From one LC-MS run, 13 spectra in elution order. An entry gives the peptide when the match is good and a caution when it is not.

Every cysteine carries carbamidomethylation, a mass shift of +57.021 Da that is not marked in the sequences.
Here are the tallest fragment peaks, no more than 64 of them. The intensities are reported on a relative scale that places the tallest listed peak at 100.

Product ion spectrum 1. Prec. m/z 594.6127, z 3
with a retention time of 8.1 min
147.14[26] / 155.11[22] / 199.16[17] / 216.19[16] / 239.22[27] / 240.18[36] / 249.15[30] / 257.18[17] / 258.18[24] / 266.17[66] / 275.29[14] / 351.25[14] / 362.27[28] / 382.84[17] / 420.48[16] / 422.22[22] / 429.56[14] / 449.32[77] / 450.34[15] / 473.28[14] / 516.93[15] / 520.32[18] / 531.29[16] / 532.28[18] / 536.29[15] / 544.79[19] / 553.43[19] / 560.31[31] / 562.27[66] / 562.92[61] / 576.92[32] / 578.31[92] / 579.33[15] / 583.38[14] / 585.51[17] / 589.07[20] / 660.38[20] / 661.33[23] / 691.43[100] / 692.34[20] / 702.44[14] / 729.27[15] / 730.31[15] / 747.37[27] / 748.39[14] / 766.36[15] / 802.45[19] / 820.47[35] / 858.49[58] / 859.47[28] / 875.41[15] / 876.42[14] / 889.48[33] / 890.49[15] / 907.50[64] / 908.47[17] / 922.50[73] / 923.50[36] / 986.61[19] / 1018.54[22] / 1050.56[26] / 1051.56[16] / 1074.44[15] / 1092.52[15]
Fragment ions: 147.14 (y1), 239.22 (b2-18), 240.18 (b2-17), 257.18 (b2), 258.18 (y2-17), 275.29 (y2 or b4(2+)), 362.27 (y3), 449.32 (y4), 450.34 (y4+i), 531.29 (b4-18), 532.28 (b4-17), 560.31 (y5-18), 578.31 (y5), 579.33 (y5+i), 660.38 (b5-18), 661.33 (b5-17), 691.43 (y6), 692.34 (y6+i), 747.37 (b6), 748.39 (b6+i), 802.45 (y7-18), 820.47 (y7), 875.41 (b7), 907.50 (y8), 908.47 (y8+i), 1018.54 (y9-17)
Peptide: QKYEES(-h2o)QSELESSQK (tentative) / QKYEE(-h2o)SQSELESSQK (speculative) / QKYE(-h2o)ESQSELESSQK (speculative)

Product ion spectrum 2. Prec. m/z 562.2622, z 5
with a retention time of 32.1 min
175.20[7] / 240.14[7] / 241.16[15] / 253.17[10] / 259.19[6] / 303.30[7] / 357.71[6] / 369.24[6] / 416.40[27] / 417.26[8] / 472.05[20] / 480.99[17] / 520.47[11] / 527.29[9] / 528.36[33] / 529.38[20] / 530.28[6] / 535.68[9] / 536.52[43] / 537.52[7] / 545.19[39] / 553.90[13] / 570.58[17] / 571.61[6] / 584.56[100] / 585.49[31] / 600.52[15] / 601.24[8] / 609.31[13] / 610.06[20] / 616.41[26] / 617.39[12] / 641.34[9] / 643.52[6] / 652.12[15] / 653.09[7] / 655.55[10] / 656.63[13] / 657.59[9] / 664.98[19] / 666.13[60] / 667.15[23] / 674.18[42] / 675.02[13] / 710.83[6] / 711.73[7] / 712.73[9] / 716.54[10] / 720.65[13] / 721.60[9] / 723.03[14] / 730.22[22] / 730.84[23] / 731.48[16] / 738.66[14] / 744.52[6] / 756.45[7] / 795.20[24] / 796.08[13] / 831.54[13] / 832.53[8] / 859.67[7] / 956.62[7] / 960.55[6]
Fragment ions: 175.20 (y1), 253.17 (b2), 303.30 (y2), 416.40 (y3), 417.26 (y3+i), 480.99 (y8(2+)), 520.47 (b8(2+)), 527.29 (y4-18), 528.36 (b4), 545.19 (y4), 584.56 (b9(2+)), 616.41 (y5), 617.39 (y5+i), 641.34 (b5), 666.13 (b10(2+)), 674.18 (y11(2+)), 738.66 (y12(2+)), 744.52 (y6), 795.20 (b12(2+)), 831.54 (y7), 832.53 (y7+i), 859.67 (b13(2+)), 960.55 (y8)
Peptide: HDCDLLREQYEEEQESKAELQR at M+2 (good) / HDCDLLREQ(deam)YEEEQESKAELQR at M+1 (speculative)
Backbone bonds with an ion: 17 of 21
Source protein: Myosin-2 (MYH2, Q9UKX2)
Residues: 1344-1365
Order taken from the database: H1-D2, C3-D4, L6-E8

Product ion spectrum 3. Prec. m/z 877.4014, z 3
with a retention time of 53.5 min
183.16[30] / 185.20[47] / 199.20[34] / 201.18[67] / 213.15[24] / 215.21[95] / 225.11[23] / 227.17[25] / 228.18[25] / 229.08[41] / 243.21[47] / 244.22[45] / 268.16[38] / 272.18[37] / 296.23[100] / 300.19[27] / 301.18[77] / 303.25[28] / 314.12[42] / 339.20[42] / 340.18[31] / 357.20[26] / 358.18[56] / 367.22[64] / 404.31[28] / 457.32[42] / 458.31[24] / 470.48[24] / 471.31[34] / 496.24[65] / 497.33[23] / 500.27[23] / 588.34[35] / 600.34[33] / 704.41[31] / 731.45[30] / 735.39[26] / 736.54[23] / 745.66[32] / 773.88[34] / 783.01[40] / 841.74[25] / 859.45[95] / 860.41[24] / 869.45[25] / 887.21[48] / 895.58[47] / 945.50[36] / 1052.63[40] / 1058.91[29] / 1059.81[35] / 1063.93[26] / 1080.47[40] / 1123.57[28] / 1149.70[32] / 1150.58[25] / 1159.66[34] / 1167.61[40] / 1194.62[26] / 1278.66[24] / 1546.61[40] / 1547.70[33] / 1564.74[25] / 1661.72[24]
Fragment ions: -
Peptide: no confident match

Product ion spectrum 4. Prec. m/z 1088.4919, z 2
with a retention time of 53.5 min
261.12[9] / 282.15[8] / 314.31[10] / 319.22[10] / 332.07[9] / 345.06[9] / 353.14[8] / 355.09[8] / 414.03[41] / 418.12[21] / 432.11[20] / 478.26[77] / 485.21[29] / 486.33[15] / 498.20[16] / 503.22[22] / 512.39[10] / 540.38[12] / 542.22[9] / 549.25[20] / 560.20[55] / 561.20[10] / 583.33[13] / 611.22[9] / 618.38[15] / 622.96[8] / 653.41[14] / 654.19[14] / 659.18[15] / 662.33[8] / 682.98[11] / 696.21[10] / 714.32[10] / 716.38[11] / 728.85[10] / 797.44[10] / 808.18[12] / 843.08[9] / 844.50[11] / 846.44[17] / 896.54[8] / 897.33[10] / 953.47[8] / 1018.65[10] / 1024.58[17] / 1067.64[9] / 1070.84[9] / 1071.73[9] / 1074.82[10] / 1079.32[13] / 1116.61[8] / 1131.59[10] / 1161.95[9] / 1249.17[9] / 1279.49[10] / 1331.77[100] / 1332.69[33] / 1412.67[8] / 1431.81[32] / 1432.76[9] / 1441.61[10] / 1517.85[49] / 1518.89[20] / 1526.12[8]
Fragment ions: 319.22 (y3), 345.06 (b3), 414.03 (b4-18), 418.12 (y4), 432.11 (b4), 485.21 (b5-18), 503.22 (b5), 542.22 (b6-18), 560.20 (b6), 561.20 (b6+i), 618.38 (y6), 659.18 (b7), 716.38 (b8), 846.44 (y8), 1018.65 (y10), 1331.77 (y13), 1332.69 (y13+i), 1441.61 (b15-18), 1517.85 (y15), 1518.89 (y15+i)
Peptide: CSN(-nh3)SAGVGEPSEATEVTVVGDK (fair)

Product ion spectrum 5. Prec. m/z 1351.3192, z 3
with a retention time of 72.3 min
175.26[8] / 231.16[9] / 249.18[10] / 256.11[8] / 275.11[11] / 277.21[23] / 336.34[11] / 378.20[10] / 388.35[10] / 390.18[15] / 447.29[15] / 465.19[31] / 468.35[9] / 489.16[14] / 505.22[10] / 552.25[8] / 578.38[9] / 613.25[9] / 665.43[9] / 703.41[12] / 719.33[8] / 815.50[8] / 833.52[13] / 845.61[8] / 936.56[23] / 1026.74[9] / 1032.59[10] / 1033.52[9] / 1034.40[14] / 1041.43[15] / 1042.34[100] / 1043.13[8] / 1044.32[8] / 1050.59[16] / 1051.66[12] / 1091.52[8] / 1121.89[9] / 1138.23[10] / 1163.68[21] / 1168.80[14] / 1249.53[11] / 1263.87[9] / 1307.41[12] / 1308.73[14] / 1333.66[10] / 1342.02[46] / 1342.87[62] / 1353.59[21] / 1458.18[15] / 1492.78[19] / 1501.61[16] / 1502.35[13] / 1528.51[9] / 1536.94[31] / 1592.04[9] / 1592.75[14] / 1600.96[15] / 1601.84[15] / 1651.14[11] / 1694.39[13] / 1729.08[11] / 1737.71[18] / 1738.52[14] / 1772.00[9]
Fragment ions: 275.11 (y2), 388.35 (y3), 465.19 (b4), 489.16 (y4), 578.38 (b5), 665.43 (b6), 703.41 (y6), 833.52 (y7-17), 1026.74 (y18(2+)), 1032.59 (y9-18 or b10-18), 1041.43 (b20-18(2+)), 1163.68 (b22-18(2+)), 1353.59 (a13), 1458.18 (y26(2+)), 1492.78 (y13), 1501.61 (y27(2+) or b28(2+)), 1536.94 (b29(2+) or y28(2+)), 1651.14 (y30(2+)), 1694.39 (y31(2+)), 1737.71 (y32(2+))
Peptide: STFEISSVQASDEGNYSVVVEN(deam)SEGKQEAEFTLTIQK (speculative) / STFEISSVQASDEGNYSVVVENSEGKQEAEFTLTIQK at M+1 (speculative) / STFEISSVQASDEGN(deam)YSVVVENSEGKQEAEFTLTIQK (speculative) / STFEISSVQ(deam)ASDEGNYSVVVENSEGKQEAEFTLTIQK (speculative)

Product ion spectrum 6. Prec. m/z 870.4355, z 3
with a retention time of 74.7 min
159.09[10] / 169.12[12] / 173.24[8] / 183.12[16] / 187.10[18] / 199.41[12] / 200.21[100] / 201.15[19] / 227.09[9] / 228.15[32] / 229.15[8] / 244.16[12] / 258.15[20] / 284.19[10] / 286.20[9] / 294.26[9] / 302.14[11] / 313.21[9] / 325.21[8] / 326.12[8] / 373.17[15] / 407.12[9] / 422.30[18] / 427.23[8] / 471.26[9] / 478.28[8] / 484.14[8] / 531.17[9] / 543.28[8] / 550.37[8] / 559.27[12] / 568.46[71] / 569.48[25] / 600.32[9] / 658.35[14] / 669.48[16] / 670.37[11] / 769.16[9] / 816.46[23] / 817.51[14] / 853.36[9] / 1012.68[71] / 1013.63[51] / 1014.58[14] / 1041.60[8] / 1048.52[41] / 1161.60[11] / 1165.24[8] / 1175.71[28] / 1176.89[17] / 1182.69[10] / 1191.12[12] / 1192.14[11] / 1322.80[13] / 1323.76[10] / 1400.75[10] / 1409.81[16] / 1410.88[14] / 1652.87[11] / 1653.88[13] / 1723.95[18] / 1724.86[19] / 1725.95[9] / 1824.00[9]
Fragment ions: 159.09 (W immonium), 200.21 (a2), 228.15 (b2), 258.15 (y2-17), 325.21 (b3-18), 471.26 (y4), 550.37 (y5-18), 568.46 (y5), 569.48 (y5+i), 600.32 (b6), 669.48 (y6), 816.46 (y7), 817.51 (y7+i), 1012.68 (y9), 1013.63 (y9+i), 1175.71 (y10), 1176.89 (y10+i), 1182.69 (y21-18(2+)), 1322.80 (y11), 1323.76 (y11+i), 1409.81 (y12), 1410.88 (y12+i), 1653.88 (y14), 1824.00 (y16)
Peptide: NIDGEAWVAN(deam)ESFYPVFTPPVKK (fair) / NIDGEAWVANESFYPVFTPPVKK at M+1 (speculative)
Source protein: AMP deaminase 1 (AMPD1, P23109)
Residues: 168-190

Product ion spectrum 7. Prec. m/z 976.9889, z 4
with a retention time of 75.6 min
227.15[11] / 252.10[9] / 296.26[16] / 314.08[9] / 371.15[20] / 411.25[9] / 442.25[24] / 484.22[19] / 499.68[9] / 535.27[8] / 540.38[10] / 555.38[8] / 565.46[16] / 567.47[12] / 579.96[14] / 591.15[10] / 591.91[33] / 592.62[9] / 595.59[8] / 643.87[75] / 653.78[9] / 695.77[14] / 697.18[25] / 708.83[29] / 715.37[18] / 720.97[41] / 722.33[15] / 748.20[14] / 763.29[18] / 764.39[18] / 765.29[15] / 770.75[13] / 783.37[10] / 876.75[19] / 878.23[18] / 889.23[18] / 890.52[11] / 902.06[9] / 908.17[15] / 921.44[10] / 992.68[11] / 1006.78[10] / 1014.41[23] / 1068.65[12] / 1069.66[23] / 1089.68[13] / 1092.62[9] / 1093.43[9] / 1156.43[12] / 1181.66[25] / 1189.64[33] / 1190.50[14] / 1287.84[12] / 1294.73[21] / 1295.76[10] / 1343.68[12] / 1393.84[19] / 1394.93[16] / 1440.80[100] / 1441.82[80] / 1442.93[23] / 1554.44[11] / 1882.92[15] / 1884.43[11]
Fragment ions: 227.15 (b2-17), 411.25 (b4-17), 442.25 (b8(2+)), 535.27 (b10(2+)), 591.91 (b11(2+)), 595.59 (y11(2+)), 643.87 (y12(2+)), 720.97 (y14(2+)), 763.29 (y7), 764.39 (b7-18), 770.75 (y15(2+)), 876.75 (y8), 1069.66 (b10), 1089.68 (b20-18(2+)), 1092.62 (y10), 1189.64 (y11), 1190.50 (y11+i), 1343.68 (y13), 1440.80 (y14), 1441.82 (y14+i), 1882.92 (b17)
Peptide: SRPSAPWTGQ(deam)IIVTEEEPSEGIVPGPPTDLSVTEATR (speculative) / SR(cit)PSAPWTGQIIVTEEEPSEGIVPGPPTDLSVTEATR (speculative)

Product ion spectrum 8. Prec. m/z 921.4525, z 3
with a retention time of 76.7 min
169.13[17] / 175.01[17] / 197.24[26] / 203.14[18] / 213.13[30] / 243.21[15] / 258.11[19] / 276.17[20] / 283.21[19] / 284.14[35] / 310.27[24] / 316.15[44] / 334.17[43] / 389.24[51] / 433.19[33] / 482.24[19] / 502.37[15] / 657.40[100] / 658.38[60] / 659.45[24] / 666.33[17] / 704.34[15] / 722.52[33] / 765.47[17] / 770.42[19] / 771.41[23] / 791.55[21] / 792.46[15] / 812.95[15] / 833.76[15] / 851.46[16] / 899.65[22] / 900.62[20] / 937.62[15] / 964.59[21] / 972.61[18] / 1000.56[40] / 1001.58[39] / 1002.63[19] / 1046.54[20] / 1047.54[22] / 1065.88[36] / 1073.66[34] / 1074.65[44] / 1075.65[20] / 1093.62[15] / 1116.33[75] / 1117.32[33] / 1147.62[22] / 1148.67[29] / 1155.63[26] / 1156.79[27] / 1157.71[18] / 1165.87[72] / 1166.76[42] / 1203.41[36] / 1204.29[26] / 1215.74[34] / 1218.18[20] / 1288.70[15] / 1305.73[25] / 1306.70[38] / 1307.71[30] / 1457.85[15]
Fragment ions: 175.01 (a2), 203.14 (b2), 258.11 (y2-18), 276.17 (y2), 316.15 (b3-18), 334.17 (b3), 389.24 (y3), 433.19 (b4), 502.37 (y4), 704.34 (y6-18), 722.52 (y6), 765.47 (b14(2+)), 851.46 (y7), 964.59 (y8), 972.61 (y18(2+)), 1046.54 (b9), 1065.88 (y19(2+)), 1093.62 (y9), 1116.33 (y20(2+)), 1156.79 (y21-18(2+)), 1165.87 (y21(2+))
Peptide: DSMVVTWARPVDDGGT(-h2o)EIEGYILEK (speculative) / DSMVVTWARPVDD(-h2o)GGTEIEGYILEK (speculative) / DSMVVTWARPVD(-h2o)DGGTEIEGYILEK (speculative) / DSMVVTWARPVDDGGTE(-h2o)IEGYILEK (speculative)
Source protein: Titin (TTN, Q8WZ42)
Residues: 25843-25867

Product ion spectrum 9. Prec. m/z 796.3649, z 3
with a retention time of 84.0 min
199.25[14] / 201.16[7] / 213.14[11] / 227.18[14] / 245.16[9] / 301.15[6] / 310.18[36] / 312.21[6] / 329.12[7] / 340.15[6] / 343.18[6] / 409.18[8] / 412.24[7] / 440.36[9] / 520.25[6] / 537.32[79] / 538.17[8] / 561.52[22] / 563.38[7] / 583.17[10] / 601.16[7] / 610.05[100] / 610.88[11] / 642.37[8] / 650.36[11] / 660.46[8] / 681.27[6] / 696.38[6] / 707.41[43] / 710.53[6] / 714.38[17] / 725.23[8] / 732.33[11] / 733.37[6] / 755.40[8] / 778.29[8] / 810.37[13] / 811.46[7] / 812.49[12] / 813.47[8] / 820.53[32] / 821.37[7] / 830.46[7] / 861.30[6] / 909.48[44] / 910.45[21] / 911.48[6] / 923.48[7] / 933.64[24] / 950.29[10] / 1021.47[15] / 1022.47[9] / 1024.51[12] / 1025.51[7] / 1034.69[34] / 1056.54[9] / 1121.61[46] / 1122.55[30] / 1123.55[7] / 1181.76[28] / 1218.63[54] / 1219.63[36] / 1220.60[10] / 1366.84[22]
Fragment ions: 213.14 (y3(2+)), 301.15 (b5(2+)), 310.18 (y2), 340.15 (b3-18), 440.36 (b7(2+)), 520.25 (y4-18), 583.17 (b5-18), 610.05 (y11(2+)), 714.38 (b6-18), 732.33 (b6), 733.37 (b6+i), 830.46 (b15-18(2+)), 861.30 (b7-18), 910.45 (y8), 911.48 (y8+i), 950.29 (b8), 1021.47 (b9), 1022.47 (b9+i)
Peptide: EEVDQMFAAFPPDVTGN(deam)LDYK (tentative) / EEVDQMFAAFPPDVTGNLDYK at M+1 (speculative)

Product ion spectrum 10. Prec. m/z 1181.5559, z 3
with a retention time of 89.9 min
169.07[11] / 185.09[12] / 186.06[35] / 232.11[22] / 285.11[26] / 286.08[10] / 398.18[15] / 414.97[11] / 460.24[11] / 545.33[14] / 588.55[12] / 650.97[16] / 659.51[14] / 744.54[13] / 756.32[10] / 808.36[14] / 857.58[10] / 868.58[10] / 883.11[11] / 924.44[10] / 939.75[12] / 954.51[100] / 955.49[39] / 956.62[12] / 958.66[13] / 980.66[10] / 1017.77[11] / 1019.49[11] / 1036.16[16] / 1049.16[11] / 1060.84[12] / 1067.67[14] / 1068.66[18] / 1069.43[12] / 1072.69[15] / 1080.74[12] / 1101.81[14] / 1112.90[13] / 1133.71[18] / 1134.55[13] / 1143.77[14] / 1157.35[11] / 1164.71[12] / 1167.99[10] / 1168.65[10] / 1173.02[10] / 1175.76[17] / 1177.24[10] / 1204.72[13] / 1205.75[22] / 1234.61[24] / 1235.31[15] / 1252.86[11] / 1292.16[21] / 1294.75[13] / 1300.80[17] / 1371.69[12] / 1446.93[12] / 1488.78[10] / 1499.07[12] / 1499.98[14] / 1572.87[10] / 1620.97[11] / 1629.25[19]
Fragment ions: 169.07 (b2-17), 186.06 (b2), 232.11 (y2), 285.11 (b3), 398.18 (b4), 545.33 (b5), 954.51 (y8), 955.49 (y8+i), 1017.77 (y18(2+)), 1049.16 (y27(3+)), 1060.84 (y19(2+)), 1067.67 (y9), 1204.72 (y10), 1234.61 (y22(2+)), 1292.16 (y23(2+)), 1294.75 (b23(2+)), 1499.07 (y26(2+)), 1572.87 (y27(2+)), 1629.25 (y28(2+))
Peptide: GQVLFNNWDSIFSGHGGQFN(deam)MHIPIYSFDGR at M+1 (fair) / GQVLFNNWDSIFSGHGGQ(deam)FNMHIPIYSFDGR at M+1 (speculative)
Source protein: Collagen alpha-1(XV) chain (COL15A1, P39059)
Residues: 1280-1310

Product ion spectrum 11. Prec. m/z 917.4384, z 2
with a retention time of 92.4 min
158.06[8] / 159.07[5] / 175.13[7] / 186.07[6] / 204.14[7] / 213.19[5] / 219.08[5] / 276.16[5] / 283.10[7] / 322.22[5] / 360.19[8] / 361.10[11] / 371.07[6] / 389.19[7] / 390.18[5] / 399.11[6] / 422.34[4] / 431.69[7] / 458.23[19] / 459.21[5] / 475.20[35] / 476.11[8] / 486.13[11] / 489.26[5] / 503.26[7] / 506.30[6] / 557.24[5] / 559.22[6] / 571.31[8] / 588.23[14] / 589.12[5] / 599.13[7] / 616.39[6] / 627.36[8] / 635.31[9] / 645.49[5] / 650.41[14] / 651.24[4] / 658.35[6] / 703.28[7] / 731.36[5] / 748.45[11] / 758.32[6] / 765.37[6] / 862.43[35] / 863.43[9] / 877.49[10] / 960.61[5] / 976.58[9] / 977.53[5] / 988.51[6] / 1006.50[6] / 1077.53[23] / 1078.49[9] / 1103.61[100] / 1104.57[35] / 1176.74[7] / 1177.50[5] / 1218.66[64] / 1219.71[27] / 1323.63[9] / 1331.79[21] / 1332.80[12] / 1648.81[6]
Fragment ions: 158.06 (a2 or y1-17), 175.13 (y1), 186.07 (b2), 283.10 (b3), 475.20 (a5), 486.13 (b5-17), 503.26 (b5), 588.23 (a6), 599.13 (b6-17), 616.39 (b6), 635.31 (y5), 703.28 (a7), 731.36 (b7), 748.45 (y6), 877.49 (y7), 988.51 (y8-18), 1006.50 (y8), 1103.61 (y9), 1104.57 (y9+i), 1218.66 (y10), 1219.71 (y10+i), 1331.79 (y11), 1332.80 (y11+i), 1648.81 (y14)
Peptide: NAD(-h2o)GYIDPEELAEIFR (good)
Backbone bonds with an ion: 10 of 15
Source protein: Troponin C, skeletal muscle (TNNC2, P02585)
Residues: 106-121
Order taken from the database: N1-A2, G4-Y5, A12-F15

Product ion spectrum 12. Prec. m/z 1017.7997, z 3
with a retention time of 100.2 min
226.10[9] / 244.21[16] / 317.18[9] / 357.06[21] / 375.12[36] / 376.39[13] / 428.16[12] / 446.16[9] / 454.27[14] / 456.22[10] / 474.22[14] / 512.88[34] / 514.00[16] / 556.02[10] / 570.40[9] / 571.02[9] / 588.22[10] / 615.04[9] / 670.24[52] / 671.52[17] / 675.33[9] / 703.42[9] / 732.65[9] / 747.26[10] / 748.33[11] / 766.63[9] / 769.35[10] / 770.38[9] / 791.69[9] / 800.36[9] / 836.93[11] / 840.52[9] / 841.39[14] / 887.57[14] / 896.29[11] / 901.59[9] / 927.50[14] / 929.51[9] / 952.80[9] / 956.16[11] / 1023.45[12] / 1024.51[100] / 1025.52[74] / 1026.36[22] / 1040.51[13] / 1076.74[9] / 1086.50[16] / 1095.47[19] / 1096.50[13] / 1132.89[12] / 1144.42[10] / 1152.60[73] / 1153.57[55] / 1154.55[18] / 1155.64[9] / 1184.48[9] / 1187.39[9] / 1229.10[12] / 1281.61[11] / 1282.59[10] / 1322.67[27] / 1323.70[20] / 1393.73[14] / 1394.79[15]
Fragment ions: 226.10 (b2-18), 244.21 (b2), 375.12 (b3), 454.27 (y3), 456.22 (b4-18), 474.22 (b4), 512.88 (y9(2+)), 670.24 (y5), 747.26 (b6-18), 748.33 (b6-17), 769.35 (y6), 840.52 (y7), 927.50 (y8), 1023.45 (b8-17), 1024.51 (y9), 1025.52 (y9+i), 1040.51 (b8), 1095.47 (y10), 1096.50 (y10+i), 1152.60 (y11), 1153.57 (y11+i), 1281.61 (b11), 1282.59 (b11+i), 1322.67 (y13), 1323.70 (y13+i), 1393.73 (y14)
Peptide: ENMVYQFQVAAMNMAGLGAPSAVSECFK at M+1 (fair) / ENMVYQ(deam)FQVAAMNMAGLGAPSAVSECFK (speculative) / ENMVYQFQVAAMN(deam)MAGLGAPSAVSECFK (speculative)
Source protein: Myomesin-1 (MYOM1, P52179)
Residues: 1003-1030

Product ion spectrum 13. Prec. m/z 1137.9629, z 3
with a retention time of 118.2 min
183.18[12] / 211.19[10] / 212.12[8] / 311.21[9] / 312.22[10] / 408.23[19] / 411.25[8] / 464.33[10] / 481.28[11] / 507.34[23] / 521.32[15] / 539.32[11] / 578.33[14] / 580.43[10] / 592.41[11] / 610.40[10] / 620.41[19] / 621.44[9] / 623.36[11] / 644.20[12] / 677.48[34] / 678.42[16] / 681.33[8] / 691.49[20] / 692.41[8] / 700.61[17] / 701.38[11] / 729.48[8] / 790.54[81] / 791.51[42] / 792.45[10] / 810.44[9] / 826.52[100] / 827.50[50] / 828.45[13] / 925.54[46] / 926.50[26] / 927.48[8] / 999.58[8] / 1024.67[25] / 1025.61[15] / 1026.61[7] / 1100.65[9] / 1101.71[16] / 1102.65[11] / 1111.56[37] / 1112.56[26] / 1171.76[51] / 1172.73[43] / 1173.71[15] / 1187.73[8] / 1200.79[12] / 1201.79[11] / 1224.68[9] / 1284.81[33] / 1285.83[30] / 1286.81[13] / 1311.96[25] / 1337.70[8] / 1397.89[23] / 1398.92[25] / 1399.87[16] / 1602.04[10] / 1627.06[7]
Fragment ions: 183.18 (a2), 211.19 (b2), 464.33 (y4), 521.32 (b5), 592.41 (y5), 620.41 (b6), 621.44 (b6+i), 691.49 (b7), 692.41 (b7+i), 700.61 (b14(2+)), 729.48 (y6), 790.54 (b8), 791.51 (b8+i), 826.52 (y7), 827.50 (y7+i), 925.54 (y8), 926.50 (y8+i), 1024.67 (y9), 1025.61 (y9+i), 1101.71 (b11), 1102.65 (b11+i), 1111.56 (b22-18(2+)), 1171.76 (y10), 1172.73 (y10+i), 1200.79 (b12), 1201.79 (b12+i), 1284.81 (y11), 1285.83 (y11+i), 1397.89 (y12)
Peptide: LPPNVVAVPDVVQAAEDADILIFVVPHQFIGK at M+1 (good)
Backbone bonds with an ion: 17 of 31
Source protein: Glycerol-3-phosphate dehydrogenase [NAD(+)], cytoplasmic (GPD1, P21695)
Residues: 69-100
Order taken from the database: L1-P2, P3-V5, P9-V11, Q13-A14, A15-I20, F29-K32

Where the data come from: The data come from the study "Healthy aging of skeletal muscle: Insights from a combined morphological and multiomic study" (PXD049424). Taxonomy: Homo sapiens. Digest: trypsin. Fragment spectra were generated by HCD and measured on Orbitrap Fusion Lumos. Expect fragment mass errors of up to 0.5 m/z.